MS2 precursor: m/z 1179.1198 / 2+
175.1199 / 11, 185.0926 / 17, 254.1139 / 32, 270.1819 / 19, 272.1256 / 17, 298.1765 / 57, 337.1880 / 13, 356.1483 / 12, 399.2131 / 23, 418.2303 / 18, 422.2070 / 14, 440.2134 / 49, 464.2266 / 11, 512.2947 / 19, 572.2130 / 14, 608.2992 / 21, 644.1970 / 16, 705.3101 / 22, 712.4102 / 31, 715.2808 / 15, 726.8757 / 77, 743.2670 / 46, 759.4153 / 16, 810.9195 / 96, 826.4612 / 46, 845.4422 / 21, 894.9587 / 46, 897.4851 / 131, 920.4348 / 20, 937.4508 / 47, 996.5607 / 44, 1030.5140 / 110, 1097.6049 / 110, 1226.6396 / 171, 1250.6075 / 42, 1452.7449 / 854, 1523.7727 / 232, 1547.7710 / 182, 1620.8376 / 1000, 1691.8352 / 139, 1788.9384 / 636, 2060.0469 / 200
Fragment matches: 175.1199 -> y1 | 399.2131 -> y3 | 512.2947 -> y4 | 712.4102 -> y6 | 826.4612 -> y7 | 897.4851 -> y8 | 996.5607 -> y9 | 1097.6049 -> y10 | 1226.6396 -> y11 | 1452.7449 -> y13 | 726.8757 -> y13++ | 1523.7727 -> y14 | 1620.8376 -> y15 | 810.9195 -> y15++ | 1788.9384 -> y17 | 894.9587 -> y17++ | 2060.0469 -> y20 | 1030.5140 -> y20++ | 185.0926 -> b2 | 298.1765 -> b3 | 270.1819 -> a3 | 254.1139 -> int PSS-H2O | 272.1256 -> int PSS | 337.1880 -> int PAPA | 356.1483 -> int PEE | 440.2134 -> int PSSPA
Peptide matches:
1. (ac)-AALPSSPAPAPEETVANSLLSHR (90%)
Calculated monoisotopic mass: 2356.2023 Da
Bonds covered: 15 of 22
Source protein: Putative SUMO activating enzyme (BN1205_009270, B9QHY6)
Residues: 2-24
Taxon: Toxoplasma gondii
Observed mass: 2356.225 Da
Order not shown by the fragments: A1-A2, P4-S6, P7-A8, P11-E12, S18-L19, S21-H22

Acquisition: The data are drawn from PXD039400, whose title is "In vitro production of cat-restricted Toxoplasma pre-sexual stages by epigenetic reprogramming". Organisms in this study: Homo sapiens and Toxoplasma gondii RH. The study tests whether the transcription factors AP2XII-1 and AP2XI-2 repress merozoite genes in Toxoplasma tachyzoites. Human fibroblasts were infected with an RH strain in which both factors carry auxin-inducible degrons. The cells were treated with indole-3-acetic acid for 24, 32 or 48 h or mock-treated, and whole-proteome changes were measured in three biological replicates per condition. Conditions of this sample: strain: RH AP2XII-1 mAID / AP2XI-2 mAID; material: infected human foreskin fibroblast cells; genotype: AP2XII-1 and AP2XI-2 conditional double knockdown (auxin-inducible degron); treatment: indole-3-acetic acid (AP2 depletion); time: 48 h; medium: DMEM with 10% fetal bovine serum. Protease for the digest: trypsin. Mass spectrometer: Q Exactive HF.